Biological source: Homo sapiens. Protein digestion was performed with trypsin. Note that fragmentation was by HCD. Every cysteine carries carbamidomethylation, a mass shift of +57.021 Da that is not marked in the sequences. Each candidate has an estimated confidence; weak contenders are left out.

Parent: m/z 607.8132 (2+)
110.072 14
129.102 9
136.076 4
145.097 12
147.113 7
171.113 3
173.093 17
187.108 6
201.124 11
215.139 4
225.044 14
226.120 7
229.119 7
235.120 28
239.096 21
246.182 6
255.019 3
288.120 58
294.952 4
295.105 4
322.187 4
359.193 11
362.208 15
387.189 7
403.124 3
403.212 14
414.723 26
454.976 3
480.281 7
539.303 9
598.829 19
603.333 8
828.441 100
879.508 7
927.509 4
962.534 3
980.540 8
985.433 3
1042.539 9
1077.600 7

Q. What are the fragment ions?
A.
| m/z | ion |
|---|---|
| 403.212 | y3+ |
| 603.333 | y5+ |
| 828.441 | y7+ |
| 414.723 | y7++ |
| 927.509 | y8+ |
| 1042.539 | y9+ |
| 173.093 | b2+ |
| 288.120 | b3+ |
| 387.189 | b4+ |
| 145.097 | a2+ |
| 359.193 | a4+ |
| 201.124 | internal-TV |
| 226.120 | internal-PQ |

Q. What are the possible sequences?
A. TAN[Deamidated]VPQTVPMR [0.99]